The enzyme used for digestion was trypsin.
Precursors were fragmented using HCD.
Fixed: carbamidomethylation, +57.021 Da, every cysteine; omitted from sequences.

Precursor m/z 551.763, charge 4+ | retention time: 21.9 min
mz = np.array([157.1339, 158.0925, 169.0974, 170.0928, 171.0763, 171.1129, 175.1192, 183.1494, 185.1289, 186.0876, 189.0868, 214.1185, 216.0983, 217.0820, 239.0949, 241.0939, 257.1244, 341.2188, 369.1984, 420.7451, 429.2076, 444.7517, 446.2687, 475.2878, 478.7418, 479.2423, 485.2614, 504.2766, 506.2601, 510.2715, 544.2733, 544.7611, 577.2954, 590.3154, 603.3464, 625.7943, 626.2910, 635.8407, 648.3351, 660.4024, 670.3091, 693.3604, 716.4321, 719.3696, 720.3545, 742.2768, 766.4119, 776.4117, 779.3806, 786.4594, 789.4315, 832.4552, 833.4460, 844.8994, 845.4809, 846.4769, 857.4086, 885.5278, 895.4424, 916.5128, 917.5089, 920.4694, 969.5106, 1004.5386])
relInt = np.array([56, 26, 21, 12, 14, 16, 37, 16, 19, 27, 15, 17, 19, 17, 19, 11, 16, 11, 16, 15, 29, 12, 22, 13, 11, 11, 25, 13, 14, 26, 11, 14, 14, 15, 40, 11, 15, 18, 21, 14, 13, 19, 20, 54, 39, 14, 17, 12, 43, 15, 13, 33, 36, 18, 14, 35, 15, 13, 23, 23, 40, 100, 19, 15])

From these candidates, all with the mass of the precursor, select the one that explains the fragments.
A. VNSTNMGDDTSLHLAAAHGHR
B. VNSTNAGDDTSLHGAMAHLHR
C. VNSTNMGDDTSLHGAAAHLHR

A, peptide VNSTNMGDDTSLHLAAAHGHR.

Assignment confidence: 99%
Annotation: 175.12 = y1 +R | 369.20 = y3 +GH | 506.26 = y4 +H | 577.30 = y5 +A | 648.34 = y6 +A | 719.37 = y7 +A | 832.46 = y8 +L | 969.51 = y9 +H | 485.26 = y9^2 | 635.84 = y12^2 +TSL | 693.36 = y13^2 +D | 779.38 = y15^2 +GD | 844.90 = y16^2 +M | 214.12 = b2 +VN | 158.09 = y1-17